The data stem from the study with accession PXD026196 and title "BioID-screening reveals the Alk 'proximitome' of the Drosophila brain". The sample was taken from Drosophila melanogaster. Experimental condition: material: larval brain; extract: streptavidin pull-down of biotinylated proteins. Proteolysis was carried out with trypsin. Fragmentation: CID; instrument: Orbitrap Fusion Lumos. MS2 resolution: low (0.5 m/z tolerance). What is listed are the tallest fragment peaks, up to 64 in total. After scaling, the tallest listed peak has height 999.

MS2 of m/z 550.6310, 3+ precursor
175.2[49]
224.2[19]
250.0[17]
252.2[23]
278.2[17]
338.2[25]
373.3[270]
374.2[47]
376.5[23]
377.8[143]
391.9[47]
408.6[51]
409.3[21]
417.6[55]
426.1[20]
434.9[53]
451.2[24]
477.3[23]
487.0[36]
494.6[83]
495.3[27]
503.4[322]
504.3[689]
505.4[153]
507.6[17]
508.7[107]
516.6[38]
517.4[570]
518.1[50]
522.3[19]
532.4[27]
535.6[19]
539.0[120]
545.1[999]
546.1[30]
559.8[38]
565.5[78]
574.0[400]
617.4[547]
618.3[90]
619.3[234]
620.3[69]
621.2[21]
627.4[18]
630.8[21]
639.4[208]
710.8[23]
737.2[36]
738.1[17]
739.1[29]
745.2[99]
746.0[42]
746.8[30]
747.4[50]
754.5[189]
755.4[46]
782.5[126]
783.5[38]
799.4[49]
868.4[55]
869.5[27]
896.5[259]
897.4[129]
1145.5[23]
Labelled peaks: y4 (504.3), b6++ (517.4), y5 (617.4), b7++ (574.0), y3 (373.3), b5 (896.5), b3 (619.3), b8++ (639.4), y6 (754.5), y6++ (377.8), b5 iso1 (897.4), b4 (782.5), b6-H2O++ or b6-NH3++ (508.7), y5 iso1 (618.3), b3 iso1 (620.3), y7 (868.4), y7++ (434.9), y1 (175.2), y3 iso1 (374.2), y6 iso1 (755.4), b4 iso1 (783.5), y7 iso1 (869.5), y9 (1145.5), a2 (477.3)
ID: [TMTpro]-SLNYNHLMPTR
P(correct): 0.99
Mods: a TMTpro tag on the N-terminus | Elemental formula: C66[13C]7H117N19[15N]2O20S | Monoisotopic mass: 1648.8680 Da | Precursor error: +1.9 ppm | Share of listed intensity explained: 61% | Cleavages seen: 8 of 10 | Organism: Drosophila melanogaster | Neutral mass: 1648.871 Da